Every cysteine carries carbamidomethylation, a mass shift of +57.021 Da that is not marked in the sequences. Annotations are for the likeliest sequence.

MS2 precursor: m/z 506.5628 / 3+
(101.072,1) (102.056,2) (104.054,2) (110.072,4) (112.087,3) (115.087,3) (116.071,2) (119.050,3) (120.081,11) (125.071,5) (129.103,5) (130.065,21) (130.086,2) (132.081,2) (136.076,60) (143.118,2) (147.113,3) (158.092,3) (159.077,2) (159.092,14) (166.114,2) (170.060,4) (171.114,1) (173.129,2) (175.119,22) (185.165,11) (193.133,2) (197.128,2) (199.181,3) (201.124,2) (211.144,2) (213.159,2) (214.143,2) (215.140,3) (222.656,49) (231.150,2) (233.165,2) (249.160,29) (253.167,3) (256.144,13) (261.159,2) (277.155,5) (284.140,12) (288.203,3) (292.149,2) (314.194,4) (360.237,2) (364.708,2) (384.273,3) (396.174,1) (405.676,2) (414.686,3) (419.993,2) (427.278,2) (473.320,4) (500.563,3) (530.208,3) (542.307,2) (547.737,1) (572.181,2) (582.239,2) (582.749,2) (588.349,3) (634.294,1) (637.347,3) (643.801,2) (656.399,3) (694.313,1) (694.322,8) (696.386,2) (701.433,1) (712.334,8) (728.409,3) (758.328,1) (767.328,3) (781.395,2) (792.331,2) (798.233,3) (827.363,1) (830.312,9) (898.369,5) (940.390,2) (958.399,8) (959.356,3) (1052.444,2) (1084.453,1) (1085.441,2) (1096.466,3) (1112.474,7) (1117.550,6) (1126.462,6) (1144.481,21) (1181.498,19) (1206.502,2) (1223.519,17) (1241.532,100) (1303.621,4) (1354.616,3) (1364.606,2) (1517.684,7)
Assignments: y1 +R (175.119); y2(2+) +R (166.114); y3(2+) +I (222.656); y4(2+) +D[+23.9581] (292.149); y5 +E (712.334); y6 +D (827.363); y7 +M (958.399); y8 +W (1144.481); y9 +P (1241.532); y10 +L (1354.616); b2 +YL (277.155); y1-NH3 (158.092); y2-NH3 (314.194); y3-NH3 (427.278); y3-NH3(2+) (214.143); y5-H2O (694.322); y7-H2O (940.390); y8-H2O (1126.462); y9-H2O (1223.519); a2 (249.160); precursor-H2O(3+) (500.563); precursor (1517.684); int. LP (211.144); int. PW-CO (256.144); int. PW (284.140); int. PWMD (530.208); int. PWMDED[+23.9581] (798.233); immonium E (102.056); immonium M (104.054); immonium R-NH3 (112.087); immonium Y (136.076); immonium W (159.092)
Ranking:
* YLPWMDEDIRR with an aluminium ion in place of three protons (+23.958 Da) (unlocalised) (90%)
From protein: Sodium stibogluconate resistance protein (Tb07.27E10.660, Q57ZF5)
Protein positions: 363-373

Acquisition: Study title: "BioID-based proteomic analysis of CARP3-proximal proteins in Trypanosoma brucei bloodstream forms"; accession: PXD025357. The sample analysed here came from Trypanosoma brucei. The digest was prepared with trypsin. MS used: Q Exactive. The software merged each recognised isotope cluster into one peak at charge 1.